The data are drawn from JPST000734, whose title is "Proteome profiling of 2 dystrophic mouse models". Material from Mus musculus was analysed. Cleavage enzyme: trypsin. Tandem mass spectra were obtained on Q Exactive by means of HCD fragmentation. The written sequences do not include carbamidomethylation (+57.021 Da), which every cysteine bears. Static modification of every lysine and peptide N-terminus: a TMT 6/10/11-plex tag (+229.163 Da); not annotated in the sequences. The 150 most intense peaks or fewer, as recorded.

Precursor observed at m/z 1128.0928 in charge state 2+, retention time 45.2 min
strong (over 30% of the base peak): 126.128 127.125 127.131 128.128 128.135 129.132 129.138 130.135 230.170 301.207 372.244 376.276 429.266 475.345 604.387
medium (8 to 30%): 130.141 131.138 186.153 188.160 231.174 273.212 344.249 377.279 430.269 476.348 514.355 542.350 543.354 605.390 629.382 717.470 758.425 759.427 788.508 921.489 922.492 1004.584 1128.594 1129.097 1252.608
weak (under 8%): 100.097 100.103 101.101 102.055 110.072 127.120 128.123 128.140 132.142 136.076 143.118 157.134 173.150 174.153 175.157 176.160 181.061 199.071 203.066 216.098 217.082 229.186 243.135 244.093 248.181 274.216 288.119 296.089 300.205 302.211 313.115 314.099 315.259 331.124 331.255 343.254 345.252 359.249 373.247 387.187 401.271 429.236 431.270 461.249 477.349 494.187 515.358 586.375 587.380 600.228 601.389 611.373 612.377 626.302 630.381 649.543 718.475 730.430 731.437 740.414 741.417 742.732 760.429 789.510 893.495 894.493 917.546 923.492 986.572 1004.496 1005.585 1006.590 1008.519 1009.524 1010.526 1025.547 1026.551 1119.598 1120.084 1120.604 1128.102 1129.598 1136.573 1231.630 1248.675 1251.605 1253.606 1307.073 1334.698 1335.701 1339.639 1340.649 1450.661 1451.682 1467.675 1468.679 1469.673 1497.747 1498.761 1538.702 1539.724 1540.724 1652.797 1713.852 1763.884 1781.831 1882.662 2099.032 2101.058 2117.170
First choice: AAGLSEYSQDSEAIEVK
How sure: very strong, 99%
Other candidates: none in contention
Theoretical neutral mass: 2254.1735 Da
Precursor mass error: -1.1 ppm
Bond coverage: 16 of 16
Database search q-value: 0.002
Protein match: Myomesin-1 (Myom1, Q62234)
Position in protein: 796-812
Residues the ladder does not order: none
Ion assignments:
ion	m/z
cleaved tag	230.170
reporter	127.131
y1	376.276
b3	429.266
reporter	127.125
reporter	130.135
reporter	129.138
reporter	128.128
b1	301.207
reporter	128.135
y2	475.345
reporter	126.128
reporter	129.132
b2	372.244
y3	604.387
reporter	130.141
b4	542.350
b6	758.425
reporter	131.138
a1	273.212
a4	514.355
b5	629.382
y7	1004.584
b7	921.489
y3 iso1	605.390
b6 iso1	759.427
y4	717.470
a2	344.249
y1 iso1	377.279
y5	788.508
b3 iso1	430.269
y2 iso1	476.348
b4 iso1	543.354
cleaved tag iso1	231.174
b7 iso1	922.492
b10 iso1	1252.608
y7 iso1	1005.585
a6	730.430
y3-H2O	586.375
b10	1251.605
immonium Y	136.076
b1 iso1	302.211
a5	601.389
b8	1008.519
y4 iso1	718.475
b5 iso1	630.381
b12 iso1	1468.679
b6-H2O	740.414
SE internal	217.082
a7	893.495
a4 iso1	515.358
b5-H2O	611.373
b10 iso2	1253.606
b12	1467.675
b7 iso2	923.492
y7 iso2	1006.590
y10	1334.698
y5 iso1	789.510
b9	1136.573
a3	401.271
b2 iso1	373.247
y10 iso1	1335.701
a1 iso1	274.216
a7 iso1	894.493
SEA internal	288.119
SQD internal	331.124
b6-H2O iso1	741.417
b12-NH3	1450.661
a6 iso1	731.437
SE-H2O internal	199.071
b8 iso1	1009.524
y2 iso2	477.349
b8 iso2	1010.526
y1-NH3	359.249
y3-H2O iso1	587.380
SQ internal	216.098
b12 iso2	1469.673
b6 iso2	760.429
y6	917.546
b5-H2O iso1	612.377
reporter	127.120
y13	1713.852
QD internal	244.093
a2 iso1	345.252
reporter	128.140
reporter	128.123
SQD-H2O internal	313.115
GLSE internal	387.187
YSQD internal	494.187
reporter iso1	132.142
IE internal	243.135
y7-H2O	986.572
DS internal	203.066
immonium E	102.055
b3 iso2	431.270